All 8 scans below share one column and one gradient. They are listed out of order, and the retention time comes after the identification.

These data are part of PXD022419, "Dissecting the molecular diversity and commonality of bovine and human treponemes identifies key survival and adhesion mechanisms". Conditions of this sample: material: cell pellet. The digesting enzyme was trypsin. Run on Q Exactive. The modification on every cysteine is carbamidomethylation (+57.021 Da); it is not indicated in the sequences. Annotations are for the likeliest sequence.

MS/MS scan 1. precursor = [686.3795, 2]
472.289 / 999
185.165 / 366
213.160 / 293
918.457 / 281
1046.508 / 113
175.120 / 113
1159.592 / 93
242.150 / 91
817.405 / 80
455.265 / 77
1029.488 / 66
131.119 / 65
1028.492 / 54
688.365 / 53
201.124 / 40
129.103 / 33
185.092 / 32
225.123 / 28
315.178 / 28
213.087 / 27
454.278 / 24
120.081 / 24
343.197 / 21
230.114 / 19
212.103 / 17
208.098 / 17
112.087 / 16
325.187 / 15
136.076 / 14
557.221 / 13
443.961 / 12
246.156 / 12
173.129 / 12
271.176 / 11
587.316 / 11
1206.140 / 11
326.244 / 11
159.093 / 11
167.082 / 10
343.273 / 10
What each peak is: y1 175.120, y4 472.289, y5 587.316, y6 688.365, y7 817.405, y8 918.457, y9 1046.508, y10 1159.592, b2 213.160, b3 326.244, y2-NH3 271.176, y4-H2O 454.278, y4-NH3 455.265, y9-H2O 1028.492, y9-NH3 1029.488, a2 185.165, int. PS-H2O 167.082, int. SL-CO 173.129, int. PS 185.092, int. SL 201.124, int. QT-H2O 212.103, int. DP 213.087, int. QT 230.114, int. LQ 242.150, int. LQT-H2O 325.187, int. LQT 343.197, immonium R-NH3 112.087
Ranked matches:
1) IVLQTETDPSLR (99%)
tR = 41.5 min

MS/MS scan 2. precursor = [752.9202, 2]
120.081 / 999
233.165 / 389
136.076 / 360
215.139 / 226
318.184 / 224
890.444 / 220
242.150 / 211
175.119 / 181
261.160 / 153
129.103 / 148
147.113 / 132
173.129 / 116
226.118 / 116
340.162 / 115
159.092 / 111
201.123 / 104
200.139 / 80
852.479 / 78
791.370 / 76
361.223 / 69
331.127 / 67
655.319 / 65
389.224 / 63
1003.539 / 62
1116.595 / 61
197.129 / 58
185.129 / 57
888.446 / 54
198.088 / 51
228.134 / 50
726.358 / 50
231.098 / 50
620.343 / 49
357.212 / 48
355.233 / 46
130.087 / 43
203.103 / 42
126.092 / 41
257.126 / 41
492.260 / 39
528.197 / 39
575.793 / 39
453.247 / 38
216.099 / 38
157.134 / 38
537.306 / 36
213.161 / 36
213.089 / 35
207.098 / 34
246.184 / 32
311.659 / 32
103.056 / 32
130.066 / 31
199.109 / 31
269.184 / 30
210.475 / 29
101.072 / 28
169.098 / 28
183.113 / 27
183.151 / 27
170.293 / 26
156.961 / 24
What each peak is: y1 147.113, y2 246.184, y7 791.370, y8 890.444, y9 1003.539, y10 1116.595, b2 261.160, b3 318.184, b4 389.224, y1-H2O 129.103, y1-NH3 130.087, y3-H2O 357.212, a2 233.165, a4 361.223, int. AL-CO 157.134, int. AL 185.129, int. ET-CO 203.103, int. ET-H2O 213.089, int. IV 213.161, int. ET 231.098, int. LGA 242.150, int. LGAL 355.233, immonium F 120.081
Ranked matches:
1) FLGALIVADETEVK (99%)
tR = 62.2 min

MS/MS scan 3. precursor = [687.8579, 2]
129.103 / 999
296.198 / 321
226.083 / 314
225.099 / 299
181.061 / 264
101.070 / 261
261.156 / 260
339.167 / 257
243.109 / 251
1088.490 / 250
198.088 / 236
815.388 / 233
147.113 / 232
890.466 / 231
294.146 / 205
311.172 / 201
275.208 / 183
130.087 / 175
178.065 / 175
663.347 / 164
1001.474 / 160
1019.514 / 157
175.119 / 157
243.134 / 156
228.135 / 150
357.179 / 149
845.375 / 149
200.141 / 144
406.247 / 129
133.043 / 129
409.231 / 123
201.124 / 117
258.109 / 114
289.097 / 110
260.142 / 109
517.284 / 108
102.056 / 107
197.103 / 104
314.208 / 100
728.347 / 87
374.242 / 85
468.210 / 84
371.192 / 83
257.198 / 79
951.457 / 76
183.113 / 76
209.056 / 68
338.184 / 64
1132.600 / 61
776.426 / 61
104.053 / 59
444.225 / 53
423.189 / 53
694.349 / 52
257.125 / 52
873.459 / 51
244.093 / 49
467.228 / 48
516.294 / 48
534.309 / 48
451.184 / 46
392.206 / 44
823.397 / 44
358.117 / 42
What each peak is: y1 147.113, y2 275.208, y3 406.247, y4 534.309, y5 663.347, y6 776.426, y7 890.466, y8 1019.514, y9 1132.600, b2 243.109, y1-H2O 129.103, y1-NH3 130.087, y2-H2O 257.198, y4-H2O 516.294, y4-NH3 517.284, y7-NH3 873.459, b2-H2O 225.099, b2-NH3 226.083, b3-H2O 338.184, b3-NH3 339.167, b4-H2O 467.228, b4-NH3 468.210, b6-H2O 694.349, b7-H2O 823.397, b8-H2O 951.457, a1 101.070, int. NLE 357.179, int. LEQ 371.192, immonium E 102.056, immonium M 104.053
Ranked matches:
1) QNLENLEQMKK (99%)
tR = 30.0 min

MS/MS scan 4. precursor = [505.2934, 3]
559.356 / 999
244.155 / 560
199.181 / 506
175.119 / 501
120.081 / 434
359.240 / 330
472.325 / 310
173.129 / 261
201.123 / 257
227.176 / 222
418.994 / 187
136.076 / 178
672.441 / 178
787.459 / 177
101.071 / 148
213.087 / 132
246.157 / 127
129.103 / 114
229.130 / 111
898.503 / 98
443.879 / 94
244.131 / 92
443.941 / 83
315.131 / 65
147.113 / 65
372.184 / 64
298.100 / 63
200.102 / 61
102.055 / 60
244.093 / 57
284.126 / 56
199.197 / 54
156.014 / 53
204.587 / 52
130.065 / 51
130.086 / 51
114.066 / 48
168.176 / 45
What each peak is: y1 175.119, y2 246.157, y3 359.240, y4 472.325, y5 559.356, y6 672.441, b2 227.176, y2-NH3 229.130, y8-NH3 898.503, a2 199.181, int. LS-CO 173.129, int. AQ 200.102, int. LS 201.123, int. QD 244.093, int. TAA 244.131, int. AQD 315.131, immonium Q 101.071, immonium E 102.055
Ranked matches:
1) ILETAAQDLSLLAR (99%)
tR = 64.0 min

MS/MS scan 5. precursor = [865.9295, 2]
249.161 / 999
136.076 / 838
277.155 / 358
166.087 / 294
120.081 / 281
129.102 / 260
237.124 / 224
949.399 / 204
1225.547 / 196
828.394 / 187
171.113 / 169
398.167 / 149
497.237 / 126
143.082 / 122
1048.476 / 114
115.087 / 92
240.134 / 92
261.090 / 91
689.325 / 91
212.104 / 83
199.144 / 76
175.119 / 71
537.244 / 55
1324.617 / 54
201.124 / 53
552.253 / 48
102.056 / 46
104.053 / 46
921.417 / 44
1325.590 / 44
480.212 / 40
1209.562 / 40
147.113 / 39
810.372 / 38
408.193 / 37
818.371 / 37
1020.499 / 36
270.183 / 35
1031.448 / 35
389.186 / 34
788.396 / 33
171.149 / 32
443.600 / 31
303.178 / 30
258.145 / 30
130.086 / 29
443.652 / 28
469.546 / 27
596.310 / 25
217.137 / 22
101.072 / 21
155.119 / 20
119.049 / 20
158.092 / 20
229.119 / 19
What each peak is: y1 166.087, y2 237.124, b2 277.155, b3 408.193, b4 537.244, b6 828.394, b10 1225.547, b11 1324.617, y8-H2O 788.396, b6-H2O 810.372, a2 249.161, int. AA-CO 115.087, int. AA 143.082, int. VA 171.113, int. VV-CO 171.149, int. VV 199.144, int. EV-CO 201.124, int. PN 212.104, int. EV 229.119, int. EK-H2O 240.134, int. EK 258.145, int. ME 261.090, int. VVA 270.183, int. MEK 389.186, int. PNGE 398.167, int. PNGEV 497.237, immonium E 102.056, immonium M 104.053, immonium F 120.081, immonium Y 136.076
Ranked matches:
1) YIMEKYPNGEVVAAF (99%)
tR = 57.5 min

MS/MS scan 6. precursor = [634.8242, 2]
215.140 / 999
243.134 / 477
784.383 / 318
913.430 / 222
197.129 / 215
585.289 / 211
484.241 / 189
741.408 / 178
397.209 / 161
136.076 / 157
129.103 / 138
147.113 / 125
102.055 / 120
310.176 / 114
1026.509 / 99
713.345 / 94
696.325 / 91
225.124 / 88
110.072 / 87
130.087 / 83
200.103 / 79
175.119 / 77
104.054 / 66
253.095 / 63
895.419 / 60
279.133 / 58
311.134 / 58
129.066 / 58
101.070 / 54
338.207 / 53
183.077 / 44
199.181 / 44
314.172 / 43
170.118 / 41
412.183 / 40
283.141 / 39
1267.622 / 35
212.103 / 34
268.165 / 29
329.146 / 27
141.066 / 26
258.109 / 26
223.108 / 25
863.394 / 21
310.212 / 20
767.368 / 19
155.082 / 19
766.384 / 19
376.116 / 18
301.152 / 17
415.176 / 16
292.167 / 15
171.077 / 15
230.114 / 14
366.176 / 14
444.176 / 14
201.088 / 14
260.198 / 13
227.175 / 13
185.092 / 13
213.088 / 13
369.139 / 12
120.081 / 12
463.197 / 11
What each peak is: y1 147.113, y2 310.176, y3 397.209, y4 484.241, y5 585.289, y6 713.345, y7 784.383, y8 913.430, y9 1026.509, b2 243.134, y1-H2O 129.103, y1-NH3 130.087, y2-H2O 292.167, y6-NH3 696.325, y8-H2O 895.419, b2-H2O 225.124, b3-H2O 338.207, a1 102.055, a2 215.140, int. EA-H2O 183.077, int. LL-CO 199.181, int. AQ 200.103, int. EA 201.088, int. QT-H2O 212.103, int. LL 227.175, int. QT 230.114, int. AQT-H2O 283.141, int. AQT 301.152, int. EAQ-H2O 311.134, int. LEA 314.172, int. EAQ 329.146, immonium Q 101.070, immonium Y 136.076
Ranked matches:
1) ELLEAQTSSYK (99%)
tR = 34.8 min

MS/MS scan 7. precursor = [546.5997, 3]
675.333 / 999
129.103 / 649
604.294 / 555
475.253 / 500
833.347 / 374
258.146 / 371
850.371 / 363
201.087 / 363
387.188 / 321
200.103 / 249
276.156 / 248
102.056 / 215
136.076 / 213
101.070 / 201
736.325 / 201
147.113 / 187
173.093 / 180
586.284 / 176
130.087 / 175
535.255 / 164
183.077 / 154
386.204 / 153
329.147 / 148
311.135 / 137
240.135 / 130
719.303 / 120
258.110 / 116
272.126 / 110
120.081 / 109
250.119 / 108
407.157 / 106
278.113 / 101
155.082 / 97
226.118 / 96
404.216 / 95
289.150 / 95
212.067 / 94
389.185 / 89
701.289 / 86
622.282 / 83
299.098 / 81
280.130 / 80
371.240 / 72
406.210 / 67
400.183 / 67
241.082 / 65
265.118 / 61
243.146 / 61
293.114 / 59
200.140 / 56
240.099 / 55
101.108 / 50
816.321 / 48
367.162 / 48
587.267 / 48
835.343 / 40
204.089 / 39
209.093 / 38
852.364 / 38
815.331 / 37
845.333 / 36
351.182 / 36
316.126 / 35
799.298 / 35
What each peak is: y1 147.113, y2 276.156, y3 404.216, y4 475.253, y5 604.294, y6 675.333, b2 243.146, b3 406.210, b4 535.255, b5 622.282, b6 736.325, b7 850.371, y1-H2O 129.103, y1-NH3 130.087, y2-H2O 258.146, y3-H2O 386.204, y3-NH3 387.188, y5-H2O 586.284, y5-NH3 587.267, b2-NH3 226.118, b3-NH3 389.185, b6-NH3 719.303, b7-NH3 833.347, a1 101.108, int. AE-CO 173.093, int. AE-H2O 183.077, int. AQ 200.103, int. AE 201.087, int. QE-H2O 240.099, int. NY-CO 250.119, int. QE 258.110, int. YE-CO 265.118, int. AEA 272.126, int. NY 278.113, int. YE 293.114, int. EAQ-H2O 311.135, int. SNN 316.126, int. EAQ 329.147, int. AEAQ 400.183, int. NYE 407.157, immonium Q 101.070, immonium E 102.056, immonium Y 136.076
Ranked matches:
1) KNYESNNLAEAQEK (99%)
tR = 21.4 min

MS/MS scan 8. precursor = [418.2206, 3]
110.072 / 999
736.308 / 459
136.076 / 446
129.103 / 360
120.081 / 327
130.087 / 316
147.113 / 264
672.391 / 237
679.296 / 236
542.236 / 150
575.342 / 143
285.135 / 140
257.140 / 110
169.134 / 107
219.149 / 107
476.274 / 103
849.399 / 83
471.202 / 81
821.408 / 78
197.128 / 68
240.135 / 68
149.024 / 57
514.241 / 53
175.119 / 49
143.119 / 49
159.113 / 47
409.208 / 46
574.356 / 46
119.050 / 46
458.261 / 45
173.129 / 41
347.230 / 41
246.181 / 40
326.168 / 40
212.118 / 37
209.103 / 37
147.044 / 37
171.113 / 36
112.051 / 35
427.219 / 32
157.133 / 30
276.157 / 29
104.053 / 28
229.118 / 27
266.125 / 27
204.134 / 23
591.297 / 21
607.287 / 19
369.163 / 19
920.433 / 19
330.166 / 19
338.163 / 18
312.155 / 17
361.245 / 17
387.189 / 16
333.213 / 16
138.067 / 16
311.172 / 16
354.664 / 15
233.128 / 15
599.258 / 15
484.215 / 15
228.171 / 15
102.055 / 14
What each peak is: y1 147.113, y2 246.181, y3 333.213, y6 574.356, b2 285.135, b4 471.202, b5 542.236, b6 679.296, b7 736.308, b8 849.399, b9 920.433, y1-H2O 129.103, y1-NH3 130.087, y2-H2O 228.171, b3-H2O 338.163, a2 257.140, a5 514.241, a8 821.408, int. GI-CO 143.119, int. GI 171.113, int. AH 209.103, int. AHG 266.125, immonium H 110.072, immonium F 120.081
Ranked matches:
1) HFADAHGIASVK (99%)
Further peaks fit a co-eluting peptide: YPVETVK [z=2] - y3 347.230, y4 476.274, y5 575.342, y6 672.391
tR = 25.1 min